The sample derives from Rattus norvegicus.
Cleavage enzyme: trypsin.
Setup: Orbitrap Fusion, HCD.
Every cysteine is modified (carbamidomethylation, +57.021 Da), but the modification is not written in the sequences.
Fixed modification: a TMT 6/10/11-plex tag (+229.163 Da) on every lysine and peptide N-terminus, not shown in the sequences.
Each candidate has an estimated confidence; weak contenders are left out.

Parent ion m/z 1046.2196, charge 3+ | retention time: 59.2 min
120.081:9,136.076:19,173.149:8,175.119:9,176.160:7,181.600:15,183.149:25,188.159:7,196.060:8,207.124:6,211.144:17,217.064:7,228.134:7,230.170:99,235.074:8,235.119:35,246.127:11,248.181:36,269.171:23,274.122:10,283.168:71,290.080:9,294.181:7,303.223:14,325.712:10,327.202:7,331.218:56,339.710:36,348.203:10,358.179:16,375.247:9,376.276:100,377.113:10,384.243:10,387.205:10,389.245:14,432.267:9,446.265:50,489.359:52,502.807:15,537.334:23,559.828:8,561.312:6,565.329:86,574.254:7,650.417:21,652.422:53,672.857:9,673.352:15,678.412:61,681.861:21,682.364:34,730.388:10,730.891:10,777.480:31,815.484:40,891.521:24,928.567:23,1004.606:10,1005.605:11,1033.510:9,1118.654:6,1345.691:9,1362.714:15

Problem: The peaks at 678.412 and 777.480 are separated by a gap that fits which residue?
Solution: The gap amounts to 99.068; the matching residue is valine (V) at residue mass 99.068.

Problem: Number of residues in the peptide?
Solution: 22 amino acid residues.

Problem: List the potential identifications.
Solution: {"TPHLVNLNEDPLM[Oxidation]SECLLYYIK": "99%"}

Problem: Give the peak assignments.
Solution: 136.076 [immonium Y], 183.149 [int. PL-CO], 207.124 [int. PH-CO], 211.144 [int. PL], 217.064 [int. M[Oxidation]S-H2O], 228.134 [int. NL], 230.170 [whole tag], 235.074 [int. M[Oxidation]S], 235.119 [int. PH], 246.127 [int. CL-CO], 274.122 [int. CL], 283.168 [b3(2+)], 290.080 [int. EC], 303.223 [a1], 327.202 [int. LVN], 331.218 [b1], 339.710 [b4(2+)], 348.203 [int. PHL], 358.179 [int. PLM[Oxidation]], 376.276 [y1], 377.113 [int. SEC], 387.205 [int. CLL], 389.245 [b5(2+)], 446.265 [b6(2+)], 489.359 [y2], 502.807 [b7(2+)], 537.334 [a3], 559.828 [b8(2+)], 561.312 [int. PHLVN], 565.329 [b3], 574.254 [int. PLM[Oxidation]SE], 650.417 [a4], 652.422 [y3], 672.857 [b10-H2O(2+)], 673.352 [b10-NH3(2+)], 678.412 [b4], 681.861 [b10(2+)], 682.364 [b10(2+) 13C], 730.388 [b11(2+)], 730.891 [b11(2+) 13C], 777.480 [b5], 815.484 [y4], 891.521 [b6], 928.567 [y5], 1004.606 [b7], 1005.605 [b7 13C], 1118.654 [b8], 1345.691 [b10-NH3], 1362.714 [b10]

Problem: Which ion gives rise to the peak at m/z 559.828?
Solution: For m/z 559.828, the assignment is b8(2+): the first 8 residues (TPHLVNLN), charge 2+.

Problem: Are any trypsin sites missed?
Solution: Zero.

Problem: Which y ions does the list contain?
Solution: y1, y2, y3, y4 and y5.

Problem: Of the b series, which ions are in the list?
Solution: b1, b3, b4, b5, b6, b7, b8, b10 and b11.